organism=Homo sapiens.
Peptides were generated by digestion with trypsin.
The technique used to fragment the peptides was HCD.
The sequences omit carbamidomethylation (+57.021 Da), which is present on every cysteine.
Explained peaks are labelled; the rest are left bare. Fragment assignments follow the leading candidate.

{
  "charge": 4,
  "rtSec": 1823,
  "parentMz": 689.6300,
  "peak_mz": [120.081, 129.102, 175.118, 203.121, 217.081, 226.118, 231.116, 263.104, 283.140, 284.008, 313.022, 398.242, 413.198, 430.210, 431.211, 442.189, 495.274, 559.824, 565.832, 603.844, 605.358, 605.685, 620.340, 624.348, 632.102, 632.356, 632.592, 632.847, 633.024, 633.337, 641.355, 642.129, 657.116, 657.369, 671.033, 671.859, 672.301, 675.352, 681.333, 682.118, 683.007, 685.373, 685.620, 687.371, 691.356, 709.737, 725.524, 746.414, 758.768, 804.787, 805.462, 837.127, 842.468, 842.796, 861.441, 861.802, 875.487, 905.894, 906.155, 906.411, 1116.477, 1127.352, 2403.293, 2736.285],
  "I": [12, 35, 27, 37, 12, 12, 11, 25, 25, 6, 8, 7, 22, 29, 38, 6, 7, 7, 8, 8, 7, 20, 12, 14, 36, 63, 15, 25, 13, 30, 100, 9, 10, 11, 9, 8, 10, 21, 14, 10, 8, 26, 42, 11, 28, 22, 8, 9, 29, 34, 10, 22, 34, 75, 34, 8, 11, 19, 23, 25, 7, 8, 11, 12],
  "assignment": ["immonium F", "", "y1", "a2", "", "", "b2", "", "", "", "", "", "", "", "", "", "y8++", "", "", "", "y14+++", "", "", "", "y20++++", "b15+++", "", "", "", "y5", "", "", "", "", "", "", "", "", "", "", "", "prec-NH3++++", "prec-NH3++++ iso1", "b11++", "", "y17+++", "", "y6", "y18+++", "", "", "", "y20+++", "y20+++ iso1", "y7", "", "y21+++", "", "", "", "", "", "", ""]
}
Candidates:
  MVNHFIAEFKRKHKKDISENKR: 0.99
Chemical formula: C122H199N39O32S
Mass error: +1.6 ppm
Bond coverage: 11 of 21
Source protein: Heat shock cognate 71 kDa protein (HSPA8, P11142)
Position in protein: 237-258
Protein's organism: Homo sapiens
Measured neutral mass: 2754.491 Da